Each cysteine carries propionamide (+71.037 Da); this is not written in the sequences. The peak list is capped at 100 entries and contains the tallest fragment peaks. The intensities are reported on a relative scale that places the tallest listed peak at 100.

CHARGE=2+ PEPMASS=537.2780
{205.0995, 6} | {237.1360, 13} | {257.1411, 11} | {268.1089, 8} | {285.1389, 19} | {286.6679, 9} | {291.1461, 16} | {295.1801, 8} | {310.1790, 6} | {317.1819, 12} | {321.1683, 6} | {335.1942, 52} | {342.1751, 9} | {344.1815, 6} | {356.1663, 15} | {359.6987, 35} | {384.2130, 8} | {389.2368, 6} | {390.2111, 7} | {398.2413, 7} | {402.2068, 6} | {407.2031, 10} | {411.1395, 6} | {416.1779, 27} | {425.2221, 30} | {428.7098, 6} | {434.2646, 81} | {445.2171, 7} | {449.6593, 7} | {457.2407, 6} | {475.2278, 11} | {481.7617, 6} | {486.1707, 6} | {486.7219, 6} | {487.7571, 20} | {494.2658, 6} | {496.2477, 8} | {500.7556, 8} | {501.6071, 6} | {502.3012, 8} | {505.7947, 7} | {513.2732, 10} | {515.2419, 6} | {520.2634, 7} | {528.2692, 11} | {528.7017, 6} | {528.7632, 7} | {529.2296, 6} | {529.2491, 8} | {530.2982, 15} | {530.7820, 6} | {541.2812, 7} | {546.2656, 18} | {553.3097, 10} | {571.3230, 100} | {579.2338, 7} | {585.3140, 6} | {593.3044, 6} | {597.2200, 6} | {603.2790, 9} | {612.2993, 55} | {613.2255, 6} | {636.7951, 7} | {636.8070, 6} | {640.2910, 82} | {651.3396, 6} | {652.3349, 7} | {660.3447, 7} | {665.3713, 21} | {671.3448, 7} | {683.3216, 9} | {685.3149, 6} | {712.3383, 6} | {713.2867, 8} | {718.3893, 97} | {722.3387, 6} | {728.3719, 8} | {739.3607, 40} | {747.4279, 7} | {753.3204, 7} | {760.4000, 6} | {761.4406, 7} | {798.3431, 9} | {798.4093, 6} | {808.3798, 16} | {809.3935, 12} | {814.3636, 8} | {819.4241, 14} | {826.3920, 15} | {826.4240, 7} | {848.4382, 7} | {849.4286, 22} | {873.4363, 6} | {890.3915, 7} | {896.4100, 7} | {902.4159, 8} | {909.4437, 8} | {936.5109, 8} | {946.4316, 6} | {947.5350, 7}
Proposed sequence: [-18.0106]-EIMFHVSTK (0.90)
Precursor mass error: +3.6 ppm
Cleavages seen: 7 of 8
Measured neutral mass: 1072.541 Da
Residues the ladder does not order: T8-K9
Marked peaks: 571.3230 = y5+, 718.3893 = y6+, 640.2910 = b5+, 434.2646 = y4+, 612.2993 = a5+, 335.1942 = y3+, 739.3607 = b6+, 359.6987 = y6++, 425.2221 = y7++, 416.1779 = internal-MFH, 849.4286 = y7+, 808.3798 = b7-H2O+, 826.3920 = b7+, 356.1663 = b3+, 237.1360 = internal-HV, 317.1819 = y3-H2O+, 528.2692 = prec-H2O++, 553.3097 = y5-H2O+, 909.4437 = b8-H2O+, 528.7632 = prec-NH3++, 481.7617 = y8++, 515.2419 = internal-MFHV

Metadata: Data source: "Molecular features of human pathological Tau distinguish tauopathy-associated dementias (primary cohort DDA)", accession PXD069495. The material is from Homo sapiens. Sample conditions: material: cerebral cortex; clinical group: chronic traumatic encephalopathy; extract: sarkosyl-insoluble fraction. Enzyme: trypsin. Analysis was carried out on timsTOF Pro.